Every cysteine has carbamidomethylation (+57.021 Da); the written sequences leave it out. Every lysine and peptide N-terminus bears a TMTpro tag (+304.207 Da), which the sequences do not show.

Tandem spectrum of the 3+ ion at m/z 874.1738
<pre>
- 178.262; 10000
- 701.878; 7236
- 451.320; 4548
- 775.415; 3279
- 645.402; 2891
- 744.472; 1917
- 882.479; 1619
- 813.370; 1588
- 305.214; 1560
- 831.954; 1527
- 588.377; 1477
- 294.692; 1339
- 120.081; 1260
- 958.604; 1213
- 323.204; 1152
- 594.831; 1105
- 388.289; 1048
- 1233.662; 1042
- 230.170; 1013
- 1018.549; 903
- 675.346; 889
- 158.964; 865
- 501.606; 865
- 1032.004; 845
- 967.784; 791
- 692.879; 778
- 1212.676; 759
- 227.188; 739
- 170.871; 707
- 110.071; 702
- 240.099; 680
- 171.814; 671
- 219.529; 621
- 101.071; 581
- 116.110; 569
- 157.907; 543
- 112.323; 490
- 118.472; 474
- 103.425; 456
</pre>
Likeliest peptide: RVDVEDLGVDFLTIVGHK - 0.99
Modifications: only the fixed ones; Calculated mass: 2619.4881 Da; Error: +4.4 ppm; Intensity explained: 57%; Source protein: Selenocysteine lyase (Scly, Q9JLI6); Protein positions: 230-247; Neutral mass: 2619.500 Da
Fragment assignments: 110.071 [Imm-H], 120.081 [Imm-F], 294.692 [y2^2], 305.214 [whole tag], 323.204 [y3^2], 451.320 [y1], 588.377 [y2], 594.831 [b8^2], 645.402 [y3], 692.879 [b10-18^2], 701.878 [b10^2], 744.472 [y4], 775.415 [b11^2], 831.954 [b12^2], 882.479 [b13^2], 958.604 [y6], 1018.549 [b6]

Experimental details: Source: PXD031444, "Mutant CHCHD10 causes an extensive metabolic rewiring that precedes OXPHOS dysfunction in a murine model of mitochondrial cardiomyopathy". This sample is of Mus musculus origin. Sample conditions: material: heart. Proteins were proteolysed with trypsin. For these measurements the instrument was Orbitrap Fusion Lumos and fragmentation was done by HCD.